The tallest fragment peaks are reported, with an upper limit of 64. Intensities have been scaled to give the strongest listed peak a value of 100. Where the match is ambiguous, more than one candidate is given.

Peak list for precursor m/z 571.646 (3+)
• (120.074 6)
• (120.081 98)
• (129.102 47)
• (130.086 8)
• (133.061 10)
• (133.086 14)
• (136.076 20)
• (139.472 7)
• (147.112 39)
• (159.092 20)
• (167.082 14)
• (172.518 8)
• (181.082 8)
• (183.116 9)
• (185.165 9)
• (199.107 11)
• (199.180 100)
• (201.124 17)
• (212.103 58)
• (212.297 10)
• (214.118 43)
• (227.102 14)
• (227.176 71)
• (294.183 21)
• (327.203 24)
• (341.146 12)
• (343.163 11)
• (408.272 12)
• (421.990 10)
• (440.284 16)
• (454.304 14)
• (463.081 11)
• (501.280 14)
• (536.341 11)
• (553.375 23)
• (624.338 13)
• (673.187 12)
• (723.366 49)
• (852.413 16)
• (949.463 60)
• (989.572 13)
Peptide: LIVNLPNPENSVEFK
P(correct): 99%
PTMs: none | Calculated monoisotopic mass: 1711.9145 Da | Intensity explained: 73% | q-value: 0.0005 | Residues the ladder does not order: V3-N4, P6-N7, N10-E13
Annotated peaks: 120.08 = immonium F, 129.10 = y1-H2O, 130.09 = y1-NH3, 147.11 = y1, 199.11 = internal PE-CO, 199.18 = a2, 212.10 = internal PN, 214.12 = internal VN, 227.10 = internal PE, 227.18 = b2, 294.18 = y2, 327.20 = internal IVN, 341.15 = internal NPE, 440.28 = b4, 536.34 = b5-NH3, 553.38 = b5, 723.37 = y6, 852.41 = y7, 949.46 = y8

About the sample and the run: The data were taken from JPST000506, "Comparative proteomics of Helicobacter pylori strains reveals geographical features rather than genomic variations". Conditions of this sample: organism: Helicobacter pylori. Protein digestion was performed with trypsin.